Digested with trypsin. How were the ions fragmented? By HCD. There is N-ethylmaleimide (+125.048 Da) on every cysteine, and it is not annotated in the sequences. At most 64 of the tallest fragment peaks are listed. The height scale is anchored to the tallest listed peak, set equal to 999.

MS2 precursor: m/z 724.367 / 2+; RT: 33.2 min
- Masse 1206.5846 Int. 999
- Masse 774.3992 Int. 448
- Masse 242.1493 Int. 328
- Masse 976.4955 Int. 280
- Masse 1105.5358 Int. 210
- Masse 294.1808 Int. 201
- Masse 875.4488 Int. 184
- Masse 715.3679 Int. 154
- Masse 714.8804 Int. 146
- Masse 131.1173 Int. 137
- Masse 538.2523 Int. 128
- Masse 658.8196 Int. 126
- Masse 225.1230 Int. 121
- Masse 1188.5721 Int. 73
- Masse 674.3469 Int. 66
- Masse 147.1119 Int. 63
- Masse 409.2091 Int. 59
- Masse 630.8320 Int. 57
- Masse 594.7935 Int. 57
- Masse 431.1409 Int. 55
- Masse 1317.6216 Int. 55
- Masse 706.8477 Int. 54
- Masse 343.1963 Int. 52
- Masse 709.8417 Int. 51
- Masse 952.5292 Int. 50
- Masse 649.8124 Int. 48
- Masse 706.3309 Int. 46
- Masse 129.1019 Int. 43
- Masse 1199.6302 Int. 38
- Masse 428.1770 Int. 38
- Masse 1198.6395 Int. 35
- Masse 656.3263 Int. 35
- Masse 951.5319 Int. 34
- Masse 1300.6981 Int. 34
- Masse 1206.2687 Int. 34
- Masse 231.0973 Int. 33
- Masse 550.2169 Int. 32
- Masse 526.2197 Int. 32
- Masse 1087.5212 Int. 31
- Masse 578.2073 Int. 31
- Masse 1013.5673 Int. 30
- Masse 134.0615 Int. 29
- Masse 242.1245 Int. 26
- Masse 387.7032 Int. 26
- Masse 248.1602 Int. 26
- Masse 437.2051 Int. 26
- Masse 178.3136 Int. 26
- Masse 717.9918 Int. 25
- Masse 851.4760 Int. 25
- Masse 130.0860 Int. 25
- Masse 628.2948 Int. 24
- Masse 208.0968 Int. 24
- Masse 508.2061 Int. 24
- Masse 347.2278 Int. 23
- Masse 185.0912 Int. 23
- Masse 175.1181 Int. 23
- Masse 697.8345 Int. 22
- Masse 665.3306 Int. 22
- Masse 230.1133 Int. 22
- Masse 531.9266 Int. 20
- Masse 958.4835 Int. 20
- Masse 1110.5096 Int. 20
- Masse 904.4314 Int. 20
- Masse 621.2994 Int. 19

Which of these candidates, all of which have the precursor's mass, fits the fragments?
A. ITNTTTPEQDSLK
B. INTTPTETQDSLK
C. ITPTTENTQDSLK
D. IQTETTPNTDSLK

Answer: D, IQTETTPNTDSLK.

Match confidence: 0.99
Peak assignments:
ion	m/z
y1-H2O	129.1019
y1-NH3	130.0860
y1	147.1119
b2-NH3	225.1230
internal QT	230.1133
internal TE	231.0973
b2	242.1493
b3	343.1963
y3	347.2278
y7++	387.7032
internal PNTD	428.1770
y11-H2O++	594.7935
internal PNTDSL	628.2948
b6-H2O	656.3263
y12-H2O++	658.8196
p-H2O++	715.3679
y7	774.3992
y8	875.4488
y9-H2O	958.4835
y9	976.4955
y10-H2O	1087.5212
y10	1105.5358
y11-H2O	1188.5721
y11	1206.5846
y12-NH3	1317.6216